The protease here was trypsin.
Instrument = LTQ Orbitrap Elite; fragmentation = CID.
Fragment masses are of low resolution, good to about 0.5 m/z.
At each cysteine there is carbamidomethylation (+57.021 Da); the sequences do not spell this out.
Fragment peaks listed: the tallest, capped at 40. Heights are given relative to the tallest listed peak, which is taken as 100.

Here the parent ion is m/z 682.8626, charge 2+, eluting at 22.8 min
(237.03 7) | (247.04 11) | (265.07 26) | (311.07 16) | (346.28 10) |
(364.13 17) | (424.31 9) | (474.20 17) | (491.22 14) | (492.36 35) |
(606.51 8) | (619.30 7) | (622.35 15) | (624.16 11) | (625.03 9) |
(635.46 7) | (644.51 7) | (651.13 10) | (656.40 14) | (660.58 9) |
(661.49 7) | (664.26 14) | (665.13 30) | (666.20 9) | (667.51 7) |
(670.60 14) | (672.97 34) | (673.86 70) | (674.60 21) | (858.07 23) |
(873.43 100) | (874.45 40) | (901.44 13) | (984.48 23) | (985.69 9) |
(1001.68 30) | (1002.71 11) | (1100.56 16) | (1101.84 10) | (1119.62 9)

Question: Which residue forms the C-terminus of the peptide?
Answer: Lysine, i.e. K.

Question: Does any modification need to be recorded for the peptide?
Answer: Yes, record formylation on the N-terminus.

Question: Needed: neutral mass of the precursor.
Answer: The neutral mass is 1363.711 Da, from (m/z − 1.00728) × 2.

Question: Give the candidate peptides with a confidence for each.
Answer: [Formyl]-VHVQPAVDTSGVK
Est. probability: 0.85
Close rivals: n/a

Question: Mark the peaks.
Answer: 873.43 y9, 673.86 p-18^2+, 492.36 b4, 1001.68 y10, 265.07 b2, 984.48 y10-17, 474.20 b4-18 or y5-17, 364.13 b3, 1100.56 y11, 491.22 y5, 247.04 b2-18, 1002.71 y10 M+1, 346.28 b3-18, 1119.62 b11, 619.30 y12^2+, 237.03 a2

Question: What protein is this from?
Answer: Filamin-C (FLNC, Q14315), residues 1242 to 1254.

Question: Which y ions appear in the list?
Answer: y5, y9, y10, y11 and y12.

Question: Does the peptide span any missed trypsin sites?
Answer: None present.